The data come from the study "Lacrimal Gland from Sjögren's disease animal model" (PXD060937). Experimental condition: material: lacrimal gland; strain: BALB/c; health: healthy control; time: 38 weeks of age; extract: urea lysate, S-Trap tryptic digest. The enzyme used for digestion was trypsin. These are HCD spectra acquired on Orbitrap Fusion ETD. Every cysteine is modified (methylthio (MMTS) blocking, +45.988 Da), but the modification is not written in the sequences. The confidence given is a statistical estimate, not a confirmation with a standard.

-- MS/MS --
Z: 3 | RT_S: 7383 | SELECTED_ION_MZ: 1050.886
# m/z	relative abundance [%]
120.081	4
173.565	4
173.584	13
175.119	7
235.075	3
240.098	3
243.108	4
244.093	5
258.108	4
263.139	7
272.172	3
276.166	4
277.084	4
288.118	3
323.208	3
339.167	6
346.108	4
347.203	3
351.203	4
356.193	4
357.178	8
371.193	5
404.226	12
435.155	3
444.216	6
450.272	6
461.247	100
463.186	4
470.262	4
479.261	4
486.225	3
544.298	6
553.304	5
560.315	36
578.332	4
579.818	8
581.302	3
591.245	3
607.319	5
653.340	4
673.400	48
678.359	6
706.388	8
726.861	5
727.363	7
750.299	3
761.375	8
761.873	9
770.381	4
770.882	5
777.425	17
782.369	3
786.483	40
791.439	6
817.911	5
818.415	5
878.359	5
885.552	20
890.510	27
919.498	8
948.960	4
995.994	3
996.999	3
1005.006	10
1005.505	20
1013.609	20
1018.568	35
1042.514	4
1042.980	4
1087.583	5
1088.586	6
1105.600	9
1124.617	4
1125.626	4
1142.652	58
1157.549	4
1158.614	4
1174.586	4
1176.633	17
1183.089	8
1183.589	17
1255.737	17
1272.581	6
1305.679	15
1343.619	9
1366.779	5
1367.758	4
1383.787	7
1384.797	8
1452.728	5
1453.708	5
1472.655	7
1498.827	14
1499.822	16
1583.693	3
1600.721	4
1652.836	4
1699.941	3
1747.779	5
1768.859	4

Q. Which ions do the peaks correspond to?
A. y(1) (175.119), y(2) (276.166), y(3) (347.203), y(4) (404.226), y(5) (461.247), y(6) (560.315), y(7) (673.400), y(8) (786.483), y(9) (885.552), y(10) (1013.609), y(11) (1142.652), y(12) (1255.737), y(13) (1383.787), y(14) (1498.827), b(4) (351.203), b(5) (450.272), b(6) (578.332), b(7) (706.388), b(8) (777.425), b(9) (890.510), b(10) (1018.568), b(11) (1105.600), b(12) (1176.633), b(13) (1305.679), b(14) (1452.728), b(16) (1652.836), y(5)-NH3 (444.216), y(11)-NH3 (1125.626), y(13)-NH3 (1366.779), b(11)-H2O (1087.583), a(4) (323.208), int(M(ox)S) (235.075), int(EQ-H2O) (240.098), int(DQ) (244.093), int(EQ) (258.108), int(EM(ox)) (277.084), int(SAE) (288.118), int(VQQ) (356.193), int(LDQ) (357.178), int(QIE) (371.193), int(SAEM(ox)) (435.155), int(M(ox)SLD) (463.186), int(LDQI) (470.262), int(PGPVQ) (479.261), int(PGPVQQ) (607.319), b(11)-H2O iso1 (1088.586), y(13) iso1 (1384.797), y(14) iso1 (1499.822)

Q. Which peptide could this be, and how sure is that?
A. VPGPVQQALQSAEM(ox)SLDQIEQVILVGGATR 95%

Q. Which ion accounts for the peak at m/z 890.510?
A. m/z 890.510 is assigned as b(9), that is, the first 9 residues (VPGPVQQAL), charge 1+.

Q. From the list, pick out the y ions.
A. y1, y2, y3, y4, y5, y6, y7, y8, y9, y10, y11, y12, y13 and y14.

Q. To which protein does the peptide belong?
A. Hypoxia up-regulated protein 1 (Hyou1, Q9JKR6), residues 359 to 388.